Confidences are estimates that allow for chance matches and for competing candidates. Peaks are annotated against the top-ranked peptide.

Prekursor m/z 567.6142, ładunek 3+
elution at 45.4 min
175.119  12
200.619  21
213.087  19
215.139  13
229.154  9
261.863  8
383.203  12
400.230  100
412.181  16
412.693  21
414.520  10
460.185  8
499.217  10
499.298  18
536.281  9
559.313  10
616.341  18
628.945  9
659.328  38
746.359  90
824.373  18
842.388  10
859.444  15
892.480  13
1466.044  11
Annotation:
y4	400.23
y7	746.36
y6	659.33
y4(2+)	200.62
b2	213.09
y5	499.30
b9-18	824.37
b5	412.18
y8	859.44
internal-TL	215.14
y4-17	383.20
y1	175.12
b9	842.39
b6	499.22
Putative IDs:
#1 PDAGASLETLSC[Carbamidomethyl]VPGAR, probability 75%
#2 PDAGASLETISC[Carbamidomethyl]VPGAR, probability 20%
The sequence fits with Ile and with Leu.

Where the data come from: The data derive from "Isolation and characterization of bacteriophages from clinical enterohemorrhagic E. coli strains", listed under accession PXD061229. Eight temperate bacteriophages isolated from clinical enterohemorrhagic E. coli isolates were characterized by genome sequencing, electron microscopy and receptor identification. Proteomics of CsCl-purified phage particles confirmed which predicted phage proteins are present in the virions. Each run is one purified phage. Conditions of this sample: organism: Escherichia phage; strain: phi296; material: CsCl-purified phage particles; shiga toxin gene: absent. The peptides come from proteins digested with trypsin. Peptides were fragmented with HCD and the spectra were recorded on Orbitrap Fusion Lumos.